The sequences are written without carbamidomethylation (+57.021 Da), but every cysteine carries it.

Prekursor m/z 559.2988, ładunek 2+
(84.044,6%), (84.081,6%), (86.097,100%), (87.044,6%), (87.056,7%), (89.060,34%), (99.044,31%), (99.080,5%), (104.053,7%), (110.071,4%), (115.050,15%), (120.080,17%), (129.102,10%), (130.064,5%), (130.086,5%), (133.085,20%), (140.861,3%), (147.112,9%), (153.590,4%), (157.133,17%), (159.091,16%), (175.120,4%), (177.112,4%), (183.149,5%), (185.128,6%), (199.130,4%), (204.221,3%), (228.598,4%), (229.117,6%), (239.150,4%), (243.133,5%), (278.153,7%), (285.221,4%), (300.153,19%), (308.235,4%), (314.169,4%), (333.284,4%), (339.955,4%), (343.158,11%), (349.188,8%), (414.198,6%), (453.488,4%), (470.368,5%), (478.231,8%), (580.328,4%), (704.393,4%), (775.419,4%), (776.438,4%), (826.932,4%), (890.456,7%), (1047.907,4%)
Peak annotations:
147.112 y1 +K
278.153 y2 +M
349.188 y3 +A
478.231 y4 +E
704.393 y6 +LI
775.419 y7 +A
890.456 y8 +D
115.050 b1 +[+43.0058]-A
343.158 b3 +ID
414.198 b4 +A
129.102 y1-H2O
130.086 y1-NH3
87.056 a1
300.153 internal IDA
314.169 internal IEA
84.044 E-H2O immonium
84.081 K-NH3 immonium
86.097 L/I immonium
104.053 M immonium
Putative peptide: [+43.0058]-AIDALIEAMK (0.85)
Chemical formula: C48H84N12O16S
Monoisotopic mass: 1116.5849 Da
Cleavages seen: 8 of 9
Source protein: HEAT repeat domain-containing protein (NITMOv2_4500, A0A0K2GJ22)
Position in protein: 261-270
Species: Nitrospira moscoviensis
Stretches of unproven order: none

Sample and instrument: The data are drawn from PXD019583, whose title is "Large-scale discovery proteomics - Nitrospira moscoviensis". The sample derives from Nitrospira moscoviensis. Recorded for this sample: run type: fraction series; strain: M-1; genome: NZ_CP011801.1; material: cells; medium: NOB mineral salts medium with nitrite; setting: membrane bioreactor, steady state; extract: soluble protein fraction, high pH reversed-phase fractionated; fraction: high pH fraction 6. Proteins were cut into peptides with trypsin. Analysis was carried out on Q Exactive.